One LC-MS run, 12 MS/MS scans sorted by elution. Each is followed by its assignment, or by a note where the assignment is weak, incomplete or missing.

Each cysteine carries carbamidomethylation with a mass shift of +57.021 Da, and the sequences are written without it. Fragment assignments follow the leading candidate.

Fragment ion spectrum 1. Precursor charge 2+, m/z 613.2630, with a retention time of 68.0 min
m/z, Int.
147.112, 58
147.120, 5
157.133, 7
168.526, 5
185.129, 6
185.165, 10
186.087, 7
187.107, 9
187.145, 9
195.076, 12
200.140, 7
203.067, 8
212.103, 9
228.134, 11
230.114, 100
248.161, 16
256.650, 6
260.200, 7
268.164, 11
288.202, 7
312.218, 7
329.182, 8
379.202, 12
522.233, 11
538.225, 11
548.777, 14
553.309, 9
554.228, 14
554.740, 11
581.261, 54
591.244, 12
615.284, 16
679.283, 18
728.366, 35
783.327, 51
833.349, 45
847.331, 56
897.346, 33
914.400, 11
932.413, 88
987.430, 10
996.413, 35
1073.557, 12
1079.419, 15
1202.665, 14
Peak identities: {"147.112": "y1", "248.161": "y2", "379.202": "y3", "897.346": "y7", "996.413": "y8", "230.114": "b2", "329.182": "b3", "847.331": "b7", "1079.419": "b9", "833.349": "y7-CH4SO", "932.413": "y8-CH4SO", "554.228": "y9-NH3++", "212.103": "b2-H2O", "783.327": "b7-CH4SO", "581.261": "precursor-CH4SO++"}
Top hit: TQVSM[Oxidation]FDMTK plus a sodium ion in place of a proton (+21.982 Da), site not determined 75% / TQVSMFDM[Oxidation]TK with a sodium ion in place of a proton (+21.982 Da); the site is not settled 10%
Precursor neutral mass: 1224.511 Da

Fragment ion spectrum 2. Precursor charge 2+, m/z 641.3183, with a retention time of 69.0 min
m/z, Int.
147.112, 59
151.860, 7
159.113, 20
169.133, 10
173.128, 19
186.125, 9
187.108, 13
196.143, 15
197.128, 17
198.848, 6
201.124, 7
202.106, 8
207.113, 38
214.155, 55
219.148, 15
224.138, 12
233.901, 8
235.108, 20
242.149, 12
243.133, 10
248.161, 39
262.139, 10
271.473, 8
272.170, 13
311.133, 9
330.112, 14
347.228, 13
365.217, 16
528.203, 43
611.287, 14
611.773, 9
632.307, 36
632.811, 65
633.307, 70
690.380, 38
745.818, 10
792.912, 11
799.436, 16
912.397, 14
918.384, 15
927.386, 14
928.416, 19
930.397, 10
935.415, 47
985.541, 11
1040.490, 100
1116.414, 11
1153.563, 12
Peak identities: {"147.112": "y1", "248.161": "y2", "347.228": "y3", "927.386": "y8", "1040.490": "y9", "1153.563": "y10", "242.149": "b2", "935.415": "b8", "224.138": "b2-H2O", "918.384": "b8-NH3", "214.155": "a2", "632.307": "precursor-H2O++", "632.811": "precursor-NH3++", "173.128": "int VT-CO", "201.124": "int VT", "633.307": "precursor-NH3++ M+1"}
Top hit: QILEEANDVTK and a sodium ion in place of a proton (+21.982 Da), position not fixed by the fragments 90%
Source protein: ATP synthase subunit b (atpF, Q6MGM3) | Precursor neutral mass: 1280.622 Da

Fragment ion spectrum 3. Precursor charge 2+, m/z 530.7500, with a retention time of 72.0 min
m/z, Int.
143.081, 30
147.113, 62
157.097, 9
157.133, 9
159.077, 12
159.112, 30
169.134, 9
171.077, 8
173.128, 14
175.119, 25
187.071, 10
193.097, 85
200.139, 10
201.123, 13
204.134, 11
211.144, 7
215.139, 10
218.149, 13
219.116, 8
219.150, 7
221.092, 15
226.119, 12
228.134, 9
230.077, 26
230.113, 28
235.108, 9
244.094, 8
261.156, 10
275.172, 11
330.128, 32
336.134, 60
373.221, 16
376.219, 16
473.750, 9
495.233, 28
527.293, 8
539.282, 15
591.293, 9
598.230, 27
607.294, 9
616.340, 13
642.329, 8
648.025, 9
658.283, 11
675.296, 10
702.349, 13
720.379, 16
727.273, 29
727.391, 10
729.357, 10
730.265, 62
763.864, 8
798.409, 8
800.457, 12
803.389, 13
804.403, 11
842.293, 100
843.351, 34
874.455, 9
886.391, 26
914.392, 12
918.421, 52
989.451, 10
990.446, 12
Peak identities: {"147.113": "y1", "218.149": "y2", "702.349": "y6", "803.389": "y7", "918.421": "y8", "989.451": "y9", "495.233": "y9++", "143.081": "b2", "730.265": "b7", "843.351": "b8", "914.392": "b9", "200.139": "y2-H2O", "201.123": "y2-NH3", "230.113": "a3", "886.391": "a9"}
Top hit: AADTSFDLAK and a sodium ion in place of a proton (+21.982 Da), position not fixed by the fragments 90%
Source protein: oxoglutarate dehydrogenase (succinyl-transferring) (B9G79_05650, A0A1Z3N6K0) | Precursor neutral mass: 1059.485 Da

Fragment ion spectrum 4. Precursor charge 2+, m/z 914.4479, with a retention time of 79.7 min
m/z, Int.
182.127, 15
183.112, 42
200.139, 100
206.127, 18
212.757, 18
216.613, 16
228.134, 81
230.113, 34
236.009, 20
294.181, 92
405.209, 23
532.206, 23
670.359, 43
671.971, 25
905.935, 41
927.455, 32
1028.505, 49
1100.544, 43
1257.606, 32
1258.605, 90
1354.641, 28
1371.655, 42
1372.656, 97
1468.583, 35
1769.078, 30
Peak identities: {"294.181": "y2", "670.359": "y5", "927.455": "y7", "1028.505": "y8", "1257.606": "y11", "1371.655": "y12", "228.134": "b2", "405.209": "y3-NH3", "200.139": "a2", "905.935": "precursor-NH3++", "230.113": "int TQ"}
Top hit: QVTQNGTATQETFQFK 90%
Theoretical neutral mass: 1826.8799 Da | Precursor neutral mass: 1826.881 Da

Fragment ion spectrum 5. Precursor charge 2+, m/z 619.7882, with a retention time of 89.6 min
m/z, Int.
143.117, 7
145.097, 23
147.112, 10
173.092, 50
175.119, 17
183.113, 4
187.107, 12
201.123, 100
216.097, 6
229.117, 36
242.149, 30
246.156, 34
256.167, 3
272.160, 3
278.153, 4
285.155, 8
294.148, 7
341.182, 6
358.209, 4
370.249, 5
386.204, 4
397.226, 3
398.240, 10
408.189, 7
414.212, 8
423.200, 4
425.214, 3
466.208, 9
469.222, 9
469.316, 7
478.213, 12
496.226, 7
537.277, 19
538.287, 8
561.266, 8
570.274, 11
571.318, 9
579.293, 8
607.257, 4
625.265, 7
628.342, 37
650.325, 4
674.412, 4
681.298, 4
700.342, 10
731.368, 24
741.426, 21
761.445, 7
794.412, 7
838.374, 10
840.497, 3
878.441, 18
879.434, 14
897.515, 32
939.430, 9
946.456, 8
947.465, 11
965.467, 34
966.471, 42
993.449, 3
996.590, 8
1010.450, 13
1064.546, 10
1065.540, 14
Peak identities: {"147.112": "y1", "294.148": "y2", "496.226": "y3", "625.265": "y4", "838.374": "y6", "939.430": "y7", "1010.450": "y8", "229.117": "b2", "478.213": "y3-H2O", "561.266": "y4-CH4SO", "607.257": "y4-H2O", "946.456": "y8-CH4SO", "201.123": "a2", "272.160": "a3", "386.204": "int ATNV"}
Top hit: DIATNVEW[Oxidation]M[Oxidation]K 75%
Precursor neutral mass: 1237.562 Da

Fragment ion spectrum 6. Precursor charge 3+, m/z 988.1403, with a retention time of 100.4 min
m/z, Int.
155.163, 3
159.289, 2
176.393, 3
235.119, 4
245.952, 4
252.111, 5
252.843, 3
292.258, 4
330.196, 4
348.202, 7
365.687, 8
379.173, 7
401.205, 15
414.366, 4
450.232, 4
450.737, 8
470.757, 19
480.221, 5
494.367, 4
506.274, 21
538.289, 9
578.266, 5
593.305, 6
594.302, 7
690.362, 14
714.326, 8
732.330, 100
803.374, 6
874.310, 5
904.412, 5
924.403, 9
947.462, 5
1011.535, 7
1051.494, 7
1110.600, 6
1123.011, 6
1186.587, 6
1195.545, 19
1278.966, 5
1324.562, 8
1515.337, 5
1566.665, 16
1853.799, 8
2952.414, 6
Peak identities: {"578.266": "y5", "732.330": "y7", "803.374": "y8", "904.412": "y9", "1051.494": "y10", "1195.545": "y12", "1324.562": "y13", "1566.665": "y17", "348.202": "b3", "690.362": "b6", "470.757": "b8++", "1011.535": "b9", "506.274": "b9++", "1110.600": "b10", "714.326": "y7-H2O", "330.196": "b3-H2O", "947.462": "b20-H2O++", "235.119": "int PH", "252.111": "int HN", "379.173": "int PGHS", "480.221": "int HNID"}
Top hit: LPHNIDLHAVTGQGGGAEGSFTAPGHSSTF 90%
Theoretical neutral mass: 2961.4005 Da | Precursor neutral mass: 2961.399 Da

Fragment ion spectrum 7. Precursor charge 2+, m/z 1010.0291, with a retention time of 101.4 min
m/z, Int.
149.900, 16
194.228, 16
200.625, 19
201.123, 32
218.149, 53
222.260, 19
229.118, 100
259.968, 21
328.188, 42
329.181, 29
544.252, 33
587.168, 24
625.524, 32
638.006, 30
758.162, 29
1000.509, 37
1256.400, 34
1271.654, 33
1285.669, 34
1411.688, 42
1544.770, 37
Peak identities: {"218.149": "y2", "1271.654": "y11", "229.118": "b2", "328.188": "b3", "1411.688": "b13", "329.181": "y3-H2O", "201.123": "a2", "1000.509": "precursor-H2O++"}
Top hit: EVVFTGNHQASIQFLEAK isolated at M+1 65% / EVVFTGN[Deamidated]HQASIQFLEAK 10%
Precursor neutral mass: 2018.044 Da (M+1 peak)

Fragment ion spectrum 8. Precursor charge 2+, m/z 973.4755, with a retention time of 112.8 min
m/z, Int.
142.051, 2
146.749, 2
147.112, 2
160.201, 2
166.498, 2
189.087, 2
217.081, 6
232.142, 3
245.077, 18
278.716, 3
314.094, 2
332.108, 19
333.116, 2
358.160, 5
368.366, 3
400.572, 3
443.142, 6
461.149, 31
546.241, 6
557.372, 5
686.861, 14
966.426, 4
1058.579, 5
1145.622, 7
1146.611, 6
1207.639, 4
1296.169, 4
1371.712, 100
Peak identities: {"232.142": "y2", "557.372": "y5", "1058.579": "y10", "1145.622": "y11", "1371.712": "y13", "217.081": "b2", "332.108": "b3", "461.149": "b4", "314.094": "b3-H2O", "443.142": "b4-H2O", "189.087": "a2", "245.077": "int ED", "358.160": "int DEI"}
Top hit: SEDEIPESGTDEVILVGR isolated at M+1 90%
Theoretical neutral mass: 1943.9324 Da | Source protein: Uncharacterized protein (Bd0192, Q6MRA0) | Precursor neutral mass: 1944.936 Da (M+1 peak)

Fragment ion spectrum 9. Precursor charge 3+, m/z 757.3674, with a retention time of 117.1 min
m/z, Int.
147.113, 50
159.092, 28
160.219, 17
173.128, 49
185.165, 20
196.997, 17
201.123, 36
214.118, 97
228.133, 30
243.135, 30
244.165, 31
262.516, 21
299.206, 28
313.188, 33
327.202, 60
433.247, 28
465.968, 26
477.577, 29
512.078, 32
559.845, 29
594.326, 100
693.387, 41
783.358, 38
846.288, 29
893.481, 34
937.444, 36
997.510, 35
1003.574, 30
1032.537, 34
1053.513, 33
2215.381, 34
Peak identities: {"147.113": "y1", "594.326": "y5", "693.387": "y6", "893.481": "y8", "1053.513": "y9", "214.118": "b3", "327.202": "b4", "299.206": "a4", "228.133": "int AVG"}
Top hit: GGVIVFTGNQENCEAVGNYLK isolated at M+1 70% / GGVIVFTGN[Deamidated]QENCEAVGNYLK 10% / GGVIVFTGNQEN[Deamidated]CEAVGNYLK 5%
Source protein: ATP-dependent RNA helicase (B9G79_16745, A0A1Z3NCA9) | Precursor neutral mass: 2269.080 Da (M+1 peak)

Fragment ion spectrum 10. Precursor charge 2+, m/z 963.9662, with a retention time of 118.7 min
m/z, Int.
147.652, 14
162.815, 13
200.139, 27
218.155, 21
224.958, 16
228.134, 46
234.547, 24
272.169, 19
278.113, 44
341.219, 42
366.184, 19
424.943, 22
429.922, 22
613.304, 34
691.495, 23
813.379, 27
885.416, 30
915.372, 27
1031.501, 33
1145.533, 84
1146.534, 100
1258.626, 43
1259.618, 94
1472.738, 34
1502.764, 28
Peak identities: {"613.304": "y5", "813.379": "y7", "1031.501": "y9", "1145.533": "y10", "1258.626": "y11", "278.113": "b2", "1146.534": "y10 M+1"}
Top hit: YNFSGVLNFAAESHVDR isolated at M+1 90%
Theoretical neutral mass: 1924.9068 Da | Source protein: dTDP-glucose 4,6-dehydratase (B9G79_09740, A0A1Z3N8N3) | Precursor neutral mass: 1925.918 Da (M+1 peak)

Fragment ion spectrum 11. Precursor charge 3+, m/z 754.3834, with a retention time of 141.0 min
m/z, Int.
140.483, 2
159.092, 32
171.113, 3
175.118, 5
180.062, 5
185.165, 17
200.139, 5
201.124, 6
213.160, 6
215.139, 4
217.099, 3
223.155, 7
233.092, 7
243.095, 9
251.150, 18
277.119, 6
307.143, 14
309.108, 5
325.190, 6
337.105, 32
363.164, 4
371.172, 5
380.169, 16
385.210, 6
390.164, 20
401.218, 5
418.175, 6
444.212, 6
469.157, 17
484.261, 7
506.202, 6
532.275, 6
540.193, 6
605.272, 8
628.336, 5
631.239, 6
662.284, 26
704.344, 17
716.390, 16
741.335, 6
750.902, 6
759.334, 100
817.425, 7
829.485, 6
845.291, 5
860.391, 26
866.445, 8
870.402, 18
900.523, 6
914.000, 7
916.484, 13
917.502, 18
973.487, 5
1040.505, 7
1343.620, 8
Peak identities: {"307.143": "y2", "662.284": "y5", "759.334": "y6", "380.169": "y6++", "860.391": "y7", "1343.620": "y11", "213.160": "b2", "385.210": "b4", "532.275": "b5", "817.425": "b7", "916.484": "b8", "418.175": "y3-H2O", "741.335": "y6-H2O", "371.172": "y6-H2O++", "185.165": "a2", "215.139": "int LT", "401.218": "int WLT", "506.202": "int GDFW", "159.092": "immonium W"}
Top hit: LVGDFWVVPSWLTPPEECK isolated at M+2 90%
Theoretical neutral mass: 2258.1082 Da | Source protein: Ribosomal protein L11 methyltransferase (prmA, Q6MI97) | Precursor neutral mass: 2260.128 Da (M+2 peak)

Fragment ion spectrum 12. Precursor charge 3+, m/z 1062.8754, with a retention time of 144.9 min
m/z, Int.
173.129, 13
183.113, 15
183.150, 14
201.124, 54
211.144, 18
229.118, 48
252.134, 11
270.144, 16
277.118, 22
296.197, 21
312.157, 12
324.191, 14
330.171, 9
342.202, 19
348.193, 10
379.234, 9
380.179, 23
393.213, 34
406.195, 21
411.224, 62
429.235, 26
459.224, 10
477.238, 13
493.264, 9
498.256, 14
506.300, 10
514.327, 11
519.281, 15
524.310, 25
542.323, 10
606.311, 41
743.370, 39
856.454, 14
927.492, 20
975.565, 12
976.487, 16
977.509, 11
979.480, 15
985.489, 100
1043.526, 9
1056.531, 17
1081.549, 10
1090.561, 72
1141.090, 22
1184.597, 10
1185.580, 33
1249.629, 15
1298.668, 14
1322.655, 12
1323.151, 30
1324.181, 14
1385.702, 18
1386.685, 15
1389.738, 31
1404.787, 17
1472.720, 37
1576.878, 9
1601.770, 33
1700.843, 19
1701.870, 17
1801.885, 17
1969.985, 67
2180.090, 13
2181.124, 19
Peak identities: {"406.195": "y4", "519.281": "y5", "606.311": "y6", "743.370": "y7", "856.454": "y8", "927.492": "y9", "1056.531": "y10", "1185.580": "y11", "1298.668": "y12", "1385.702": "y13", "1472.720": "y14", "1601.770": "y15", "1700.843": "y16", "1801.885": "y17", "1969.985": "y19", "985.489": "y19++", "2180.090": "y21", "1090.561": "y21++", "1141.090": "y22++", "1184.597": "y23++", "1322.655": "y25++", "229.118": "b2", "342.202": "b3", "429.235": "b4", "542.323": "b5", "976.487": "y19-H2O++", "1081.549": "y21-H2O++", "324.191": "b3-H2O", "411.224": "b4-H2O", "524.310": "b5-H2O", "201.124": "a2", "514.327": "a5", "183.150": "int PL-CO", "211.144": "int PL", "252.134": "int PAT-H2O", "270.144": "int PAT", "277.118": "int FE", "348.193": "int SLF", "379.234": "int PLPA", "477.238": "int SLFE", "498.256": "int PATVE", "1323.151": "y25++ M+1"}
Top hit: EVLSLFESTPLPATVESSLEEALHSLGSDK isolated at M+1 99%
Theoretical neutral mass: 3184.6027 Da | Source protein: Phosphoenolpyruvate synthase (ppsA, Q6MIK2) | Precursor neutral mass: 3185.604 Da (M+1 peak)

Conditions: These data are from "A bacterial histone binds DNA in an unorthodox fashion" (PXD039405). The sample: organism: Bdellovibrio bacteriovorus; material: cells; extract: whole cell extract; method: Q Exactive, HCD, 120 min gradient. Digestion protease: trypsin. MS2 fragmentation method: HCD.